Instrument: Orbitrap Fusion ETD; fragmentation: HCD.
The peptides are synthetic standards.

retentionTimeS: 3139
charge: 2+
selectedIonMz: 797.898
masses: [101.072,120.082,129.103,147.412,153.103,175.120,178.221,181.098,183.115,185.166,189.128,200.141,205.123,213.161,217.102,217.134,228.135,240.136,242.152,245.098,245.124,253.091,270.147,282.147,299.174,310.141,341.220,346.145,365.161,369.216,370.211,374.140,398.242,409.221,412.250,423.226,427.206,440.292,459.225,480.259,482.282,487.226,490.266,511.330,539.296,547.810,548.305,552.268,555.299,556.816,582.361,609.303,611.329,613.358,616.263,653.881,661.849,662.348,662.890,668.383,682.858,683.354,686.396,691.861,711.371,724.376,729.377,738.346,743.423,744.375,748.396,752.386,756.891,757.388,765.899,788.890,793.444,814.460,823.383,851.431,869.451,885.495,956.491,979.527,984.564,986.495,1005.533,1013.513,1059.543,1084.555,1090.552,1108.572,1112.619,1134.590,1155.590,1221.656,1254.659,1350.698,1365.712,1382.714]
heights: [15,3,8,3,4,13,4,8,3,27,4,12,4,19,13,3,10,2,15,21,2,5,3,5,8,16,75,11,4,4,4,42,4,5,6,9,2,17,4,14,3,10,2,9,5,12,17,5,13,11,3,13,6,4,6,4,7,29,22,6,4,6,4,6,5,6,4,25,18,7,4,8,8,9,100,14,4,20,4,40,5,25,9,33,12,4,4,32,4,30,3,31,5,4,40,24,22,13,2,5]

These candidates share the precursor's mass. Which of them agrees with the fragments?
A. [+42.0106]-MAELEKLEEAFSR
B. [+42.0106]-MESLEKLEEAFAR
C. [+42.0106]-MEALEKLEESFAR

Choose A, [+42.0106]-MAELEKLEEAFSR. Matched b and y ions per candidate: 18 for A, 3 for B and 16 for C.

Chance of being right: 0.85
Annotated peaks: imm. F 120.082, y(1) 175.120, a(2) 217.102, b(2) 245.098, y(2)-17 245.124, a(3) 346.145, b(3) 374.140, y(3) 409.221, a(4) 459.225, y(4) 480.259, b(4) 487.226, y(8)^2+ 490.266, y(5) 609.303, y(10)^2+ 611.329, b(5) 616.263, y(12)^2+ 711.371, y(6) 738.346, p-18^2+ 788.890, y(7) 851.431, y(8) 979.527, b(8) 986.495, y(9)-18 1090.552, y(9) 1108.572, y(10) 1221.656, y(11) 1350.698